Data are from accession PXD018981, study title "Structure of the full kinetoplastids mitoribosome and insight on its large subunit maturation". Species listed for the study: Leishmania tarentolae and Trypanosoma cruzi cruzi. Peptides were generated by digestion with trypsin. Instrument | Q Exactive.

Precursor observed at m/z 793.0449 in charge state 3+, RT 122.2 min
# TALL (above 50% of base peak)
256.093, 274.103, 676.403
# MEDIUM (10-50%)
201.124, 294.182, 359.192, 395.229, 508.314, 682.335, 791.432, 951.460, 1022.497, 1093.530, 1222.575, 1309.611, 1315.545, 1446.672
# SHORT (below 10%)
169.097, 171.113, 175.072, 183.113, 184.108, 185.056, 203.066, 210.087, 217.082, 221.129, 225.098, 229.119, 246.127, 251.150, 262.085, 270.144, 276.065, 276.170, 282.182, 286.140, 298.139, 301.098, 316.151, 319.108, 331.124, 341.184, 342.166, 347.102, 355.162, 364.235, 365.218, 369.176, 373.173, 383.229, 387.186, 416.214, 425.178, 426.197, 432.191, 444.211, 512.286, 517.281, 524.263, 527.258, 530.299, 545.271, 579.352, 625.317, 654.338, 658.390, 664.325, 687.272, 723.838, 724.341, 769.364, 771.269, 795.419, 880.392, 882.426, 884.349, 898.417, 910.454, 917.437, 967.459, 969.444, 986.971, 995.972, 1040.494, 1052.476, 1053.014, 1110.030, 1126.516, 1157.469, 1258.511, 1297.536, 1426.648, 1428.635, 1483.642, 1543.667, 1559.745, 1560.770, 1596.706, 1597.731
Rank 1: ASDLGTC[Carbamidomethyl]ILHSEAAC[Carbamidomethyl]DPALTFK
Est. probability: 0.99
Modified residues: carbamidomethylation on C7 and carbamidomethylation on C15; Error: +1.6 ppm; Share of listed intensity explained: 79%; Bonds covered: 18 of 21; From protein: Pentacotripeptide-repeat region of PRORP domain-containing protein (LtaPh_2904451, A0A640KL19); Residues: 131-152; Species: Leishmania tarentolae; Observed mass: 2376.113 Da; Stretches of unproven order: T6-I8, F21-K22
Annotation: y2 at 294.182; y3 at 395.229; y4 at 508.314; y5 at 579.352; y6 at 676.403; y7 at 791.432; y8 at 951.460; y9 at 1022.497; y10 at 1093.530; y11 at 1222.575; y12 at 1309.611; y13 at 1446.672; y13++ at 723.838; y14 at 1559.745; y17++ at 967.459; y18++ at 995.972; y20++ at 1110.030; y21+++ at 769.364; b3 at 274.103; b4 at 387.186; b5 at 444.211; b14 at 1426.648; y2-H2O at 276.170; y6-H2O at 658.390; y18-H2O++ at 986.971; b3-H2O at 256.093; b4-H2O at 369.176; b5-H2O at 426.197; b7-H2O at 687.272; a4 at 359.192; a5 at 416.214; PA internal at 169.097; LG internal at 171.113; SD-CO internal at 175.072; SD-H2O internal at 185.056; DL-CO internal at 201.124; SD internal at 203.066; SE internal at 217.082; HS internal at 225.098; DL internal at 229.119; LH internal at 251.150; TC[Carbamidomethyl] internal at 262.085; C[Carbamidomethyl]D internal at 276.065; PAL internal at 282.182; DLG internal at 286.140; SDL-H2O internal at 298.139; GTC[Carbamidomethyl]-H2O internal at 301.098; SDL internal at 316.151; GTC[Carbamidomethyl] internal at 319.108; AC[Carbamidomethyl]D internal at 347.102; ILH internal at 364.235; SDLG internal at 373.173; PALT internal at 383.229; HSEA internal at 425.178; LGTC[Carbamidomethyl] internal at 432.191; C[Carbamidomethyl]ILH internal at 524.263; PALTF internal at 530.299; y13++ iso1 at 724.341